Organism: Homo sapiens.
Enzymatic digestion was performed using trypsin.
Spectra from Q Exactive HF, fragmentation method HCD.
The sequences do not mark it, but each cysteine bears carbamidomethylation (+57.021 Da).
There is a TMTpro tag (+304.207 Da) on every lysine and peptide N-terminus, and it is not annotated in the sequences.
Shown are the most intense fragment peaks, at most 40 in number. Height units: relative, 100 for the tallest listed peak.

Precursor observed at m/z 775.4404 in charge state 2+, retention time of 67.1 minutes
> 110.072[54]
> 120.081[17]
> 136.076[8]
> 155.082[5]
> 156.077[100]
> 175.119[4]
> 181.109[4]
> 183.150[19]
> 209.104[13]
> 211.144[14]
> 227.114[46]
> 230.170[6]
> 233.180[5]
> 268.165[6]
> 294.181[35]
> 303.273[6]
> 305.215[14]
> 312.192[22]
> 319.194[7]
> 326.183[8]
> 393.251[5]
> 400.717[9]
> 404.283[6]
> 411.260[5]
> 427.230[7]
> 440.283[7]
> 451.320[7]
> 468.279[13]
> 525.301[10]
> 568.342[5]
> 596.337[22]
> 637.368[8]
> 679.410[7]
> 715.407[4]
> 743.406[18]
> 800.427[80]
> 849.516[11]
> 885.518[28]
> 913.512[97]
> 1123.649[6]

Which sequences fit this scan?
YGAFGLPITVAH
Assignment confidence: 99%

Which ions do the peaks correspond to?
{"H immonium": 110.072, "F immonium": 120.081, "Y immonium": 136.076, "y1": 156.077, "internal LP-CO": 183.150, "y2-H2O": 209.104, "internal LP": 211.144, "y2": 227.114, "internal GLP": 268.165, "internal PIT-H2O": 294.181, "intact tag": 305.215, "internal PIT": 312.192, "y3": 326.183, "internal PITV": 411.260, "y4": 427.230, "a1": 440.283, "b1": 468.279, "b2": 525.301, "a3": 568.342, "b3": 596.337, "y6": 637.368, "a4": 715.407, "b4": 743.406, "b5": 800.427, "a6": 885.518, "b6": 913.512, "b8": 1123.649}

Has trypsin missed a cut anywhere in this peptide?
Count: 0.

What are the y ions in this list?
y1, y2, y3, y4 and y6.